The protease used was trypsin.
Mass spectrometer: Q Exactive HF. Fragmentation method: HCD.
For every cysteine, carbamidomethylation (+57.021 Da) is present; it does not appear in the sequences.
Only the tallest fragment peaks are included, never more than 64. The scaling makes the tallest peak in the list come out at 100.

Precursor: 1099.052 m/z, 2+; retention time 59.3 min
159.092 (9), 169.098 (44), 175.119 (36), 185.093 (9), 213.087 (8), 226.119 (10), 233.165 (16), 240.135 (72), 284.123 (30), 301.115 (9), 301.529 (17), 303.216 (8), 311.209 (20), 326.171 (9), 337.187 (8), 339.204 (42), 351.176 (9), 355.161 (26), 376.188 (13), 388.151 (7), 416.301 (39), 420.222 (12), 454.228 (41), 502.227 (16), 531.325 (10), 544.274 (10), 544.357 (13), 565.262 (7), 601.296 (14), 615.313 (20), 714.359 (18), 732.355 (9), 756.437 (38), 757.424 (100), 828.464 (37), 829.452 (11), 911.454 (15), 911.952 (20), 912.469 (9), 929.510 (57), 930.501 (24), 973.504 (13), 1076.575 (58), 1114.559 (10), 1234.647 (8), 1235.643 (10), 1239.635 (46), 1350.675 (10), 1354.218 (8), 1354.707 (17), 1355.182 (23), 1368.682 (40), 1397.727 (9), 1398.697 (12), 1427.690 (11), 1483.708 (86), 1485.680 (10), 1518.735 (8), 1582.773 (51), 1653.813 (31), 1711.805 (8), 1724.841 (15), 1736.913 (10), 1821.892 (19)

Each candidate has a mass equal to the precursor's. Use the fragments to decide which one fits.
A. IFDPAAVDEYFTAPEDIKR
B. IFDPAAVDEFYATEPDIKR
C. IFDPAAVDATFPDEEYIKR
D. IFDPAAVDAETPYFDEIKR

The answer is A, IFDPAAVDEYFTAPEDIKR. The counts of b and y ions that match are 19 for A, 17 for B, 13 for C and 13 for D.

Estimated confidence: 99%
Fragment matches:
y1 +R: 175.119
y2 +K: 303.216
y3 +I: 416.301
y4 +D: 531.325
y6 +PE: 757.424
y7 +A: 828.464
y8 +T: 929.510
y9 +F: 1076.575
y10 +Y: 1239.635
y11 +E: 1368.682
y12 +D: 1483.708
y13 +V: 1582.773
y14 +A: 1653.813
y15 +A: 1724.841
y16 +P: 1821.892
y16++: 911.454
b3 +IFD: 376.188
b5 +PA: 544.274
b6 +A: 615.313
y8-NH3: 912.469
y11-H2O: 1350.675
a2: 233.165
internal PA: 169.098
internal DP-CO: 185.093
internal DP: 213.087
internal PAA: 240.135
internal DPA: 284.123
internal PAAV: 339.204
internal DPAA: 355.161
internal PAAVD: 454.228
y16++ isotope: 911.952